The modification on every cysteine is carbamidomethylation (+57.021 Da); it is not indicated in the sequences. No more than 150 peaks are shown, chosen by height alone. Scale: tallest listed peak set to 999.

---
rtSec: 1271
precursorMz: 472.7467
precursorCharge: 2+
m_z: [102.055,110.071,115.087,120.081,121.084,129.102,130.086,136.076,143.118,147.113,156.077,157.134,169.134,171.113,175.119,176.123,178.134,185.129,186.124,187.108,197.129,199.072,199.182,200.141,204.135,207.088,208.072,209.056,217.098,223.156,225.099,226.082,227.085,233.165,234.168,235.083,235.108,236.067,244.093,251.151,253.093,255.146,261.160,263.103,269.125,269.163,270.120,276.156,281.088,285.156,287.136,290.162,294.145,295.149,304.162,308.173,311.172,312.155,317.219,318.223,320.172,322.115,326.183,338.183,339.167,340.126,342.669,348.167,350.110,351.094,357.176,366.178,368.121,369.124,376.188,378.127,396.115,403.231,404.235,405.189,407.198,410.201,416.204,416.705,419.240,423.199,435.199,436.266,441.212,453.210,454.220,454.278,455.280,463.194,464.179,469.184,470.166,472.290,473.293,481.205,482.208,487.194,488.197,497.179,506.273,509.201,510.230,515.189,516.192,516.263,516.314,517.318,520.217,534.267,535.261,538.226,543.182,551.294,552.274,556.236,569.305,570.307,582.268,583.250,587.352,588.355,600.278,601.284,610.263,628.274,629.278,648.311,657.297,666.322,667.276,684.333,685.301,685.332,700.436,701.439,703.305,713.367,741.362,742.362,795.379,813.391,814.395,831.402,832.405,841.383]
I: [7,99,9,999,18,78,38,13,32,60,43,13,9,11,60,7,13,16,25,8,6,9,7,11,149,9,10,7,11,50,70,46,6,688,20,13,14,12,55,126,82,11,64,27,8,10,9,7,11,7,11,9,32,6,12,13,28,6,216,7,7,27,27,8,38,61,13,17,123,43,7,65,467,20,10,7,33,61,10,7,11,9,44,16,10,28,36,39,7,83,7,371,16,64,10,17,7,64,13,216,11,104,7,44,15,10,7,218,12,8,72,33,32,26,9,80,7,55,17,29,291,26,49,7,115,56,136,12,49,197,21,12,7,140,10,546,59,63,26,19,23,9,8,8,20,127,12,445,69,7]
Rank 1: LFDN[Deamidated]HLGK 99%
Monoisotopic mass: 943.4763 Da
Matched intensity: 74%
Bond coverage: 7 of 7
Protein: Myosin-7 (MYH7, P12883)
Residues: 552-559
Protein's organism: Homo sapiens
Precursor neutral mass: 943.479 Da
Residues whose order the peaks leave open: none
Assignments: imm(H) = 110.071 | imm(F) = 120.081 | imm(F) iso1 = 121.084 | y_1-H2O = 129.102 | y_1-NH3 = 130.086 | int. LG-CO = 143.118 | y_1 = 147.113 | int. LG = 171.113 | y_2-H2O = 186.124 | y_2-NH3 = 187.108 | y_2 = 204.135 | int. HL-CO = 223.156 | int. N[Deamidated]H-CO = 225.099 | a_2 = 233.165 | a_2 iso1 = 234.168 | int. FD-CO = 235.108 | int. HL = 251.151 | int. N[Deamidated]H = 253.093 | b_2 = 261.160 | int. FD = 263.103 | y_5^2 = 285.156 | int. HLG = 308.173 | y_3 = 317.219 | y_3 iso1 = 318.223 | y_6^2 = 342.669 | int. N[Deamidated]HL = 366.178 | int. DN[Deamidated]H = 368.121 | int. DN[Deamidated]H iso1 = 369.124 | b_3 = 376.188 | y_7-H2O^2 = 407.198 | y_7^2 = 416.204 | y_7^2 iso1 = 416.705 | int. N[Deamidated]HLG = 423.199 | y_4-H2O = 436.266 | y_4 = 454.278 | y_4 iso1 = 455.280 | int. DN[Deamidated]HL = 481.205 | int. DN[Deamidated]HL iso1 = 482.208 | int. FDN[Deamidated]H = 515.189 | int. FDN[Deamidated]H iso1 = 516.192 | y_5-NH3 = 552.274 | y_5 = 569.305 | y_5 iso1 = 570.307 | a_5 = 600.278 | a_5 iso1 = 601.284 | b_5-H2O = 610.263 | b_5 = 628.274 | b_5 iso1 = 629.278 | y_6-H2O = 666.322 | y_6 = 684.333 | y_6 iso1 = 685.332 | a_6 = 713.367 | b_6 = 741.362 | y_7-H2O = 813.391 | y_7-H2O iso1 = 814.395 | y_7 = 831.402 | y_7 iso1 = 832.405

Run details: The sample is from Homo sapiens. Experimental condition: clinical group: histologically normal; time: adult; material: heart; extract: SDS-PAGE gel protein fractionation; method: gel fractionation, LTQ Orbitrap Velos; fraction: 07. Digestion protease: trypsin. Peptide fragmentation: HCD.